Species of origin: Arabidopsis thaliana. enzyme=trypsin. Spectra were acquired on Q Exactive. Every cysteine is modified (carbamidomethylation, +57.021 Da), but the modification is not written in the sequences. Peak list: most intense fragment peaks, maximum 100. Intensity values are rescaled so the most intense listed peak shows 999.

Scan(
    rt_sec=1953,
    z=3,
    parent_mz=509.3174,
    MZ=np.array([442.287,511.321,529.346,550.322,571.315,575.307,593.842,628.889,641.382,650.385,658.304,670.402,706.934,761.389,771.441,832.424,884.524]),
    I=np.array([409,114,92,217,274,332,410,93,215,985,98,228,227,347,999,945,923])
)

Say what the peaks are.
y5 571.315, y7 +TV 771.441, y8 +L 884.524, y10²⁺ +SK 550.322, y11²⁺ +S 593.842, y12²⁺ +L 650.385, y13²⁺ +I 706.934, y12-H2O²⁺ 641.382

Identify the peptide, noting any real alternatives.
{"IILSSKLTVEGPLR": "99%"}